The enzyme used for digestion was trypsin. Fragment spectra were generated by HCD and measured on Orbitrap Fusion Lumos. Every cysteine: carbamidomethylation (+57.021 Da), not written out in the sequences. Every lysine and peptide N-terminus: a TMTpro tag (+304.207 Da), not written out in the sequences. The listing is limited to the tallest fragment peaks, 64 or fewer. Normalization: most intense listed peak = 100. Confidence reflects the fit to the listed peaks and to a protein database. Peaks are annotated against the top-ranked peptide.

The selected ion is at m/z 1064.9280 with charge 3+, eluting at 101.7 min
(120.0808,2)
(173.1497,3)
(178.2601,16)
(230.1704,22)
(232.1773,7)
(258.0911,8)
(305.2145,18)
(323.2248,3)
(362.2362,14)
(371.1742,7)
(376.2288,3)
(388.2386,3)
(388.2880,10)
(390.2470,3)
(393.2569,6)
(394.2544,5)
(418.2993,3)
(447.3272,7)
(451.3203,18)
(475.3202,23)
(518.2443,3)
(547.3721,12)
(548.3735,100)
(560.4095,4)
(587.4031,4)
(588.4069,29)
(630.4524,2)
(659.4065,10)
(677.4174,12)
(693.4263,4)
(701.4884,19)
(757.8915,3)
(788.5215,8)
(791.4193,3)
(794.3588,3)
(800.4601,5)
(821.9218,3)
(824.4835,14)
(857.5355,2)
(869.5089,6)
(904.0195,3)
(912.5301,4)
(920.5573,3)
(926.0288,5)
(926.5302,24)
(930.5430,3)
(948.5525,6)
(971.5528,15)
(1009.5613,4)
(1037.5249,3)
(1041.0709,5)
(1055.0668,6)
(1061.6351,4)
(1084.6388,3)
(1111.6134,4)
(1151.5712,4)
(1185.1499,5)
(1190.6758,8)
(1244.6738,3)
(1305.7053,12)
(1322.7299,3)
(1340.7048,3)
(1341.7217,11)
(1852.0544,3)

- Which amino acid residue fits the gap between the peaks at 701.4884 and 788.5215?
  Spacing 87.0331 -> serine (S), residue mass 87.0320.

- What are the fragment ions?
  - y_1 +K, 451.3203
- y_2 +P, 548.3735
- y_3 +E, 677.4174
- y_4 +F, 824.4835
- y_5 +F, 971.5528
- y_6 +I, 1084.6388
- y_7 +C, 1244.6738
- y_8 +P, 1341.7217
- b_1 +G, 362.2362
- b_2 +L, 475.3202
- b_3 +L, 588.4069
- b_4 +L, 701.4884
- b_5 +S, 788.5215
- b_6 +C, 948.5525
- b_7 +I, 1061.6351
- b_8 +E, 1190.6758
- b_9 +D, 1305.7053
- b_10 2+ +K, 869.5089
- b_11 +N, 1852.0544
- b_11 2+, 926.5302
- b_13 2+ +PC, 1055.0668
- b_14 2+ +I, 1111.6134
- b_15 2+ +F, 1185.1499
- y_3-H2O, 659.4065
- b_6-H2O, 930.5430
- a_2, 447.3272
- a_3, 560.4095
- a_6, 920.5573
- int PC, 258.0911
- int PCI, 371.1742
- int PCIF, 518.2443
- int EDKN, 791.4193
- int PCIFFE, 794.3588
- imm F, 120.0808
- whole tag, 305.2145

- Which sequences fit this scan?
  GLLLSCIEDKNPCIFFEPK (99%)

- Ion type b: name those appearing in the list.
  b1, b2, b3, b4, b5, b6, b7, b8, b9, b10, b11, b13, b14 and b15.

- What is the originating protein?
  2-oxoisovalerate dehydrogenase subunit beta, mitochondrial (Bckdhb, Q6P3A8), residues 221 to 239.

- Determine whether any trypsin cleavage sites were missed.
  Cleavage was missed after K10, for a total of 1.

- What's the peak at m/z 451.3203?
  m/z: 451.3203 | Ion: y_1 | Description: the last residue (K), charge 1+